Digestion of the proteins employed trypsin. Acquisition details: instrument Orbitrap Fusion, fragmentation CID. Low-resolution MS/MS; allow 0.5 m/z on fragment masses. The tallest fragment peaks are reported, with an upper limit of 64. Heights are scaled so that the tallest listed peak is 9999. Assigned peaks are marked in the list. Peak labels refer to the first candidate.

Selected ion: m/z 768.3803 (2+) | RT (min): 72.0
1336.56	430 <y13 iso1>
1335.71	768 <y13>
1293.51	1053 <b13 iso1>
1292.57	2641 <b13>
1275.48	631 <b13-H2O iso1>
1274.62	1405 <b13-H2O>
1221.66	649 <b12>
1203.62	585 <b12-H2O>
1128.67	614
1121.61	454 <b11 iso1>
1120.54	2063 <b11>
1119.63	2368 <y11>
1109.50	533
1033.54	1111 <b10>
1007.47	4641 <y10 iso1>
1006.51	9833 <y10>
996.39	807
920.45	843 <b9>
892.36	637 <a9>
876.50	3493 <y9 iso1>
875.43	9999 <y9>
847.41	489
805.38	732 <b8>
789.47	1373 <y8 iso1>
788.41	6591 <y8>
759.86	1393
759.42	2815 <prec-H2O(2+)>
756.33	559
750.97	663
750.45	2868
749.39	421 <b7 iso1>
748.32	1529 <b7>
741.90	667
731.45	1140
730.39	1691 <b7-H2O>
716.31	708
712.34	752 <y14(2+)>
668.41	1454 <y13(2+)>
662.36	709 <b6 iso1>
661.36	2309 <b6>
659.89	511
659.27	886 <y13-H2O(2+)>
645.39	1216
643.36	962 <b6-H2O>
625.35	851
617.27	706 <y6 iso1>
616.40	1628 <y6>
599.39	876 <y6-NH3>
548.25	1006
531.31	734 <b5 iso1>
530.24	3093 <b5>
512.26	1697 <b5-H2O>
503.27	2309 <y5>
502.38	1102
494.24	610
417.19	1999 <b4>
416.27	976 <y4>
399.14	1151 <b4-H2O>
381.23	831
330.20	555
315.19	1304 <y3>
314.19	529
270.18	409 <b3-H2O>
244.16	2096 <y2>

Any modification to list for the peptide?
No, none to report.

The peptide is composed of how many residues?
Residue count: 15.

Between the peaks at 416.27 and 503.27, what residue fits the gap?
The interval measures 87.00 and matches serine (S), residue mass 87.03.

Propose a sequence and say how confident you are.
1. LSSEIMSGDLSTAPK, secure, 99%

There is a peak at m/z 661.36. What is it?
The peak at m/z 661.36 comes from b6, that is, the first 6 residues (LSSEIM), charge 1+.

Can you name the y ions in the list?
y2, y3, y4, y5, y6, y8, y9, y10, y11, y13 and y14.

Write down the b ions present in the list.
b4, b5, b6, b7, b8, b9, b10, b11, b12 and b13.

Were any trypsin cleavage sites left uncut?
No missed cleavages.